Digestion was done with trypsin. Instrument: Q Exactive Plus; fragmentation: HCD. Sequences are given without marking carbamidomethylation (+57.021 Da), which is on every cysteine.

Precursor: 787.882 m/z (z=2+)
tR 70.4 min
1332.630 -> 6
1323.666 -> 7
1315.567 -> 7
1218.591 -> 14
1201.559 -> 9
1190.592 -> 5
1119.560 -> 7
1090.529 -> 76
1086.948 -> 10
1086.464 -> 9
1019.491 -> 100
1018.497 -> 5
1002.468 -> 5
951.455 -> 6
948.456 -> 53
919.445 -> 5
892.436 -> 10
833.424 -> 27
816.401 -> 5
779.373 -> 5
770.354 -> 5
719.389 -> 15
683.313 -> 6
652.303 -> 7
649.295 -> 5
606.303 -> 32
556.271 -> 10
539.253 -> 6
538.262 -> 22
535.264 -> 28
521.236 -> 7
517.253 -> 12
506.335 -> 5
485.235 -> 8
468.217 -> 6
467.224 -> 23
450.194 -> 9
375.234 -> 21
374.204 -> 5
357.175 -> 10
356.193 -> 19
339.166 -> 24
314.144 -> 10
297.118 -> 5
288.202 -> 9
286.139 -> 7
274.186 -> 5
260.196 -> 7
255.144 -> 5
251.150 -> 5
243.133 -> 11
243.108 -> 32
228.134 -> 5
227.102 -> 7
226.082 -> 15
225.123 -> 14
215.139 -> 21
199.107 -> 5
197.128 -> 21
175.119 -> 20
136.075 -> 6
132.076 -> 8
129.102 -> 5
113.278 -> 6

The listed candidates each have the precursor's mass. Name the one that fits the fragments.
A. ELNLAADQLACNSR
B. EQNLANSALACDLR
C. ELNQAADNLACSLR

C
Matched b and y ions: 5 for A, 6 for B and 16 for C.

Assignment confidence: confident
What each peak is: y1 (175.119) | a2 (215.139) | b2-H2O (225.123) | LN internal (228.134) | NQ internal (243.108) | b2 (243.133) | y2 (288.202) | NQA internal (314.144) | b3-H2O (339.166) | LNQ internal (356.193) | b3 (357.175) | y3 (375.234) | b4-H2O (467.224) | b4 (485.235) | y4-H2O (517.253) | y4 (535.264) | b5-H2O (538.262) | b5 (556.271) | y5 (606.303) | y6 (719.389) | precursor-NH3++ (779.373) | y7-NH3 (816.401) | y7 (833.424) | y8 (948.456) | b9-H2O (951.455) | y9-NH3 (1002.468) | y9 (1019.491) | y10 (1090.529) | y11-NH3 (1201.559) | y11 (1218.591) | y12 (1332.630)